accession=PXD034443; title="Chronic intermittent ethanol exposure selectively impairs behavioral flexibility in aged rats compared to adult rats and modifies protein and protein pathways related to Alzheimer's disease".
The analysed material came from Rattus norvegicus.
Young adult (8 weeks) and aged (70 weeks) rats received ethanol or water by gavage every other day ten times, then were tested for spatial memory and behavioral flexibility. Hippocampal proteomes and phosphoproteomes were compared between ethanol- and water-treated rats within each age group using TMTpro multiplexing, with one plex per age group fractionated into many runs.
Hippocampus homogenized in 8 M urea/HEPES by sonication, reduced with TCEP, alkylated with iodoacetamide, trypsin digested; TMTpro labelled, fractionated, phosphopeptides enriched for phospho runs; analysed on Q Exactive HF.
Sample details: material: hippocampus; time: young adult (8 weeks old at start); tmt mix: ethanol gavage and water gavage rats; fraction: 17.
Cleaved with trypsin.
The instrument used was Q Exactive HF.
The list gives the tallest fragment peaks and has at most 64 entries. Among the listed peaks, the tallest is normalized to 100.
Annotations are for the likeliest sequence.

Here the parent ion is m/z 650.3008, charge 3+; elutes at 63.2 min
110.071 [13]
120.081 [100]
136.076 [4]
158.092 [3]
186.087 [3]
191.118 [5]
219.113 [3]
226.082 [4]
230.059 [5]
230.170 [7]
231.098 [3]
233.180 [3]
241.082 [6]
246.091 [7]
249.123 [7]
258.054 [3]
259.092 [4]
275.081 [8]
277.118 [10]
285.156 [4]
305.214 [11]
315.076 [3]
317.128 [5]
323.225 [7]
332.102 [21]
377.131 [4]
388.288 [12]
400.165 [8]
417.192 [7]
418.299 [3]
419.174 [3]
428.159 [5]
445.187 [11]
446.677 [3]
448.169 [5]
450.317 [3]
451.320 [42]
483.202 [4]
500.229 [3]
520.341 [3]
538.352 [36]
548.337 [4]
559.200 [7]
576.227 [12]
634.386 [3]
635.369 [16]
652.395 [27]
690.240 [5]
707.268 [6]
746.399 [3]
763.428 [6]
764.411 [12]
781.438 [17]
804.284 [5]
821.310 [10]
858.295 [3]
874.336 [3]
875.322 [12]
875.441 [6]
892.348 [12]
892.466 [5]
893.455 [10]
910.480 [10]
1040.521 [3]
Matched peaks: immonium F at 120.081; internal NA-CO at 158.092; internal NA at 186.087; internal AF-CO at 191.118; internal AF at 219.113; internal EE-CO at 231.098; internal EE-H2O at 241.082; internal MN at 246.091; internal FE-CO at 249.123; b2-NH3+ at 258.054; internal EE at 259.092; b2+ at 275.081; internal FE at 277.118; internal NGL at 285.156; intact tag at 305.214; b3-NH3+ at 315.076; internal MNA at 317.128; b3+ at 332.102; internal MMN at 377.131; a4+ at 417.192; b4-NH3+ at 428.159; b4+ at 445.187; internal MMNA at 448.169; y1+ at 451.320; y2-H2O+ at 520.341; y2+ at 538.352; b5-NH3+ at 559.200; b5+ at 576.227; y3-H2O+ at 634.386; y3-NH3+ at 635.369; y3+ at 652.395; b6-NH3+ at 690.240; b6+ at 707.268; y4-H2O+ at 763.428; y4-NH3+ at 764.411; y4+ at 781.438; b7-NH3+ at 804.284; b7+ at 821.310; b8-H2O+ at 874.336; b8-NH3+ at 875.322; b8+ at 892.348; y5-H2O+ at 892.466; y5-NH3+ at 893.455; y5+ at 910.480; y6-NH3+ at 1040.521
Match: C(+57.02)NGLMMNAFEENSK(+304.21)
Certainty: near certain
Modified residues: carbamidomethylation on C1 and a TMTpro tag on K14 | Calculated mass: 1947.8813 Da | Precursor mass error: -0.4 ppm | Matched intensity: 84% | Bond coverage: 12 of 13 | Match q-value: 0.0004 | Protein match: Ras-specific guanine nucleotide-releasing factor 1 (Rasgrf1, P28818) | Residues: 586-599 | Measured neutral mass: 1947.881 Da